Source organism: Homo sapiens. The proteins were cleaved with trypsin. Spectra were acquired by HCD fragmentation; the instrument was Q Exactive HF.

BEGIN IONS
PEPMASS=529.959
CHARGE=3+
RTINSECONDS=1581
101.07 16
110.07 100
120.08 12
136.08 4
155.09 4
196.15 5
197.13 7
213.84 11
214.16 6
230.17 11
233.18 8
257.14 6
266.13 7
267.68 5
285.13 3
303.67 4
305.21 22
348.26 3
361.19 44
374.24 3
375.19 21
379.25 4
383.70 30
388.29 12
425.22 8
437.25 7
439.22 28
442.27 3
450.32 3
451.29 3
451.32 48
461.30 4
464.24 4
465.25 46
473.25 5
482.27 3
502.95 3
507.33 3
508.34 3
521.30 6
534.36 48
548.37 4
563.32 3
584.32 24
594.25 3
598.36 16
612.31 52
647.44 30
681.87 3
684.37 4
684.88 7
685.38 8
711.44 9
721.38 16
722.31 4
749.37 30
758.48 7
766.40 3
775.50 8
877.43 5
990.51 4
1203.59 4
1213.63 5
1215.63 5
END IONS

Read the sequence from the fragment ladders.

The uncharged mass of the precursor at m/z 529.959 (3+) is 1586.855 Da.

In the y series, reading runs from the C-terminus and begins at water plus a proton (19.018):
y1 451.32: +432.30 = K(+304.21)
y2 598.36: +147.04 = M(+15.99)
y3 711.44: +113.08 = L/I
Spacing between the final y ion and MH+: 876.42 = a gap of unknown composition

b series read N-terminus first; origin at a proton (1.007):
b1 465.25: +464.24 = C(+57.02) with the terminal +304.21
b2 612.31: +147.06 = F
b3 749.37: +137.06 = H
b4 877.43: +128.06 = Q
b5 990.51: +113.08 = L/I
MH+ less water exceeds the last b ion by 579.34, corresponding to maybe K(+304.21) + M(+15.99); order not shown

Assigned peptide [TMTpro]-C[Carbamidomethyl]FHQLM[Oxidation]K[TMTpro], theoretical mass 1586.856 Da. The mass differences alone cannot distinguish L from I.

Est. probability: 99%
Matched peaks:
451.32  y1
598.36  y2
711.44  y3
465.25  b1
612.31  b2
749.37  b3
375.19  b3(2+)
877.43  b4
439.22  b4(2+)
990.51  b5
534.36  y2-CH4SO
647.44  y3-CH4SO
775.50  y4-CH4SO
437.25  a1
584.32  a2
721.38  a3
257.14  int(FH-CO)
266.13  int(HQ)
285.13  int(FH)
101.07  imm Q
110.07  imm H
120.08  imm F
305.21  intact tag